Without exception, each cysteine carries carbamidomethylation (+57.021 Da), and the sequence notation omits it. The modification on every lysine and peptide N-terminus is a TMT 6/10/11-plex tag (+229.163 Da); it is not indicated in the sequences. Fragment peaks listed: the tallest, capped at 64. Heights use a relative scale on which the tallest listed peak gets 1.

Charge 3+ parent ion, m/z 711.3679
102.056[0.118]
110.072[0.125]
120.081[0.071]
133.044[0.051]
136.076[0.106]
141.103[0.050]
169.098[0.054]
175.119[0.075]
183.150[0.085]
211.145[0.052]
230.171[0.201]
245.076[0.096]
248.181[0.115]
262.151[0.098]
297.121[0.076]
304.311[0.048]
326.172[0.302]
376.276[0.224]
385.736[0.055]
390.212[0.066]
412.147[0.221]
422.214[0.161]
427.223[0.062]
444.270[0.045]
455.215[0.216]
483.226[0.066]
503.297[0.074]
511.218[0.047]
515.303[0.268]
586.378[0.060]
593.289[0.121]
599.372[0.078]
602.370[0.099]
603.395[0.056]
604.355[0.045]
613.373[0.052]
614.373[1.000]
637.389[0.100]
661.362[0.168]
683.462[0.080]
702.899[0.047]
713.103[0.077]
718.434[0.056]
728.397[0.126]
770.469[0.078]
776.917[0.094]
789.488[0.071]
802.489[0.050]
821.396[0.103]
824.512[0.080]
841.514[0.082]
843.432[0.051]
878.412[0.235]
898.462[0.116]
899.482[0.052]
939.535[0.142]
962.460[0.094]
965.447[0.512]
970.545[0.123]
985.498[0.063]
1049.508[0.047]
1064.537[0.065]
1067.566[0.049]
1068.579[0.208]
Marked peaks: [(102.056, "immonium E"), (133.044, "immonium C(cam)"), (175.119, "y(1)"), (183.150, "internal PL-CO"), (211.145, "internal PL"), (230.171, "cleaved tag"), (245.076, "internal DE"), (262.151, "y(2)"), (326.172, "internal PLD"), (390.212, "y(3)"), (455.215, "internal PLDE"), (483.226, "y(9) 2+"), (503.297, "y(4)"), (515.303, "b(3)"), (586.378, "a(4)"), (614.373, "b(4)"), (661.362, "y(6)"), (821.396, "y(7)"), (824.512, "b(6)"), (878.412, "y(8)"), (939.535, "b(7)"), (965.447, "y(9)"), (1068.579, "b(8)")]
Possible peptides:
- DGLVPLDEVSGCGTLQSR, probability 99%
PTMs: only the fixed ones; Share of listed intensity explained: 55%; Bonds covered: 13 of 17; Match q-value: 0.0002; Protein match: sphingosine kinase (Sphk2, A6JB73); Residues: 54-71; Neutral mass: 2131.082 Da

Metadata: The sample under study is from Rattus norvegicus. Sample details: material: adenohypophysis; multiplexed conditions: negative control and GnRH (gonadorelin) treated. Proteolysis: trypsin. The measurements used Q Exactive HF as the mass spectrometer and HCD for fragmentation.